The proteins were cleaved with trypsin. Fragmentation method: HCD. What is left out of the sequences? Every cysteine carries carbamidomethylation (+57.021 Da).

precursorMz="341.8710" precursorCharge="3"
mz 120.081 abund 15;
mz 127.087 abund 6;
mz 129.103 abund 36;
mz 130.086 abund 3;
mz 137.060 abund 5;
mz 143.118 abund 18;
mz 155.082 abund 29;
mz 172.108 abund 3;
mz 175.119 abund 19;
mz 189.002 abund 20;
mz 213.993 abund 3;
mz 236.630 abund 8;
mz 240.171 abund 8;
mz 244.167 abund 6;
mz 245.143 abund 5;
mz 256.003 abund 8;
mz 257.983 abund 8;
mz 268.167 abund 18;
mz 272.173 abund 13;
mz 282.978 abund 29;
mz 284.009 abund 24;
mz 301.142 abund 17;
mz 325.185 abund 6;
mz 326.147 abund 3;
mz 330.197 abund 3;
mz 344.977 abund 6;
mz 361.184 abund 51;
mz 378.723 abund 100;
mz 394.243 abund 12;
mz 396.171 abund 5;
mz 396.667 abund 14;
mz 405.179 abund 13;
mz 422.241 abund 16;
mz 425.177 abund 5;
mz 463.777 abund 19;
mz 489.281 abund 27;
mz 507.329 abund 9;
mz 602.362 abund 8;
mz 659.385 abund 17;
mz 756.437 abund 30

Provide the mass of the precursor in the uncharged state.
(m/z − 1.00728) × 3 = 1022.591 Da.

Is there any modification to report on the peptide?
Negative.

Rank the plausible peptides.
PGLPGLKGER
Probability: 90%
Also possible: PGLPGIKGER, probability 10%

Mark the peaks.
127.087 a2, 155.082 b2, 175.119 y1, 236.630 y4-NH3^2+, 240.171 a3, 245.143 y4^2+, 268.167 b3, 325.185 int. GLPG, 330.197 y6^2+, 361.184 y3, 378.723 y7^2+, 394.243 a5, 422.241 b5, 463.777 y9^2+, 489.281 y4, 602.362 y5, 659.385 y6, 756.437 y7

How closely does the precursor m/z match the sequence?
Theoretical m/z = 341.8697, thus error = +3.8 ppm.